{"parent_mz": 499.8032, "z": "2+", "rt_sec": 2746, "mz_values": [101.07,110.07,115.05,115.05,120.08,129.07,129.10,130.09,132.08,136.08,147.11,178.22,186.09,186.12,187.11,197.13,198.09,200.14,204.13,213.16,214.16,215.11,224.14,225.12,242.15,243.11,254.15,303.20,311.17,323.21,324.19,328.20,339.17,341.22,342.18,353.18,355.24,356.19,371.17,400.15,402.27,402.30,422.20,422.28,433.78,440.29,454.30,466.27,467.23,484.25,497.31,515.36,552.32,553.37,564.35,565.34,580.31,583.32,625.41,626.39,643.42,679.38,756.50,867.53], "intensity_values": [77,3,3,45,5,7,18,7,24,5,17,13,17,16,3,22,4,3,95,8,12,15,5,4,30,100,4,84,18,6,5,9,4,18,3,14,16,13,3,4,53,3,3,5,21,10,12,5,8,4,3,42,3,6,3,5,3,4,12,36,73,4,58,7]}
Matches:
* GGQIQIVVGK (99%)
Modified residues: none | Calculated monoisotopic mass: 997.5920 Da | Error: -0.2 ppm | Intensity explained: 80% | Source protein: LCCL domain-containing protein (PBANKA_1035200, A0A509ANB6) | Residues: 1263-1272 | Species: Plasmodium berghei | Precursor neutral mass: 997.592 Da
Peak identities: imm Q (101.07); b2 (115.05); y1-H2O (129.10); y1-NH3 (130.09); y1 (147.11); int. GQ (186.09); y2-H2O (186.12); y2-NH3 (187.11); y2 (204.13); int. IV (213.16); int. QI-CO (214.16); a3 (215.11); int. QI (242.15); b3 (243.11); y3 (303.20); a4 (328.20); b4-NH3 (339.17); int. QIV (341.22); int. IQI (355.24); b4 (356.19); y4 (402.27); int. QIVV (440.29); int. IQIV (454.30); b5-NH3 (467.23); b5 (484.25); y5 (515.36); b6-NH3 (580.31); y6-NH3 (626.39); y6 (643.42); b7-NH3 (679.38); y7 (756.50); y8-NH3 (867.53)

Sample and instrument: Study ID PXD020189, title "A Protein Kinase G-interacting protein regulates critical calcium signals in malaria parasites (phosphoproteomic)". The sample was prepared from Plasmodium berghei ANKA. Experimental condition: strain: ANKA. Proteins were subjected to digestion with trypsin. Data acquired on Orbitrap Fusion Lumos.